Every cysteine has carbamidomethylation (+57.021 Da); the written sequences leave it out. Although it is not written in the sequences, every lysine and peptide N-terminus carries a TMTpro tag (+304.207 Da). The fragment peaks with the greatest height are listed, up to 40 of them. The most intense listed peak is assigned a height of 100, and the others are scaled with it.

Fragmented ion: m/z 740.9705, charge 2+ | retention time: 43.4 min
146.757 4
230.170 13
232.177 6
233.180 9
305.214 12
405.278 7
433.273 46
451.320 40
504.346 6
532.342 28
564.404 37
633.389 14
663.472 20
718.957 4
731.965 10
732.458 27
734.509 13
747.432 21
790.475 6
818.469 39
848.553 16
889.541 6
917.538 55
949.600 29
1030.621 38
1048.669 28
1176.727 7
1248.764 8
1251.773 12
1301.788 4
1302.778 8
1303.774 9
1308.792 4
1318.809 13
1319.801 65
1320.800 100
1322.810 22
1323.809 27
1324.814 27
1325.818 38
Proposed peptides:
1. QVTNAVLK	99%
Modified residues: only the fixed ones | Formula: C54[13C]14H119N13[15N]4O18 | Calculated mass: 1479.9270 Da | Precursor mass error: -0.4 ppm | Intensity explained: 57% | Backbone bonds with an ion: 7 of 7 | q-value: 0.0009 | Species: Mus musculus | Observed mass: 1479.926 Da | Stretches of unproven order: none
Ions assigned: {"cleaved tag": 305.21, "a1": 405.28, "b1": 433.27, "y1": 451.32, "a2": 504.35, "b2": 532.34, "y2": 564.40, "b3": 633.39, "y3": 663.47, "prec-H2O 2+": 731.97, "prec-NH3 2+": 732.46, "y4": 734.51, "b4": 747.43, "a5": 790.48, "b5": 818.47, "y5": 848.55, "a6": 889.54, "b6": 917.54, "y6": 949.60, "b7": 1030.62, "y7": 1048.67}

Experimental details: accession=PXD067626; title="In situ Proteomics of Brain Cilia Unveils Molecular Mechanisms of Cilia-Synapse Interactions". The biological material was derived from Mus musculus. Sample conditions: extract: streptavidin-enriched biotinylated proteins; fraction: fraction 9. Proteins were proteolysed with trypsin. Fragmentation technique: HCD.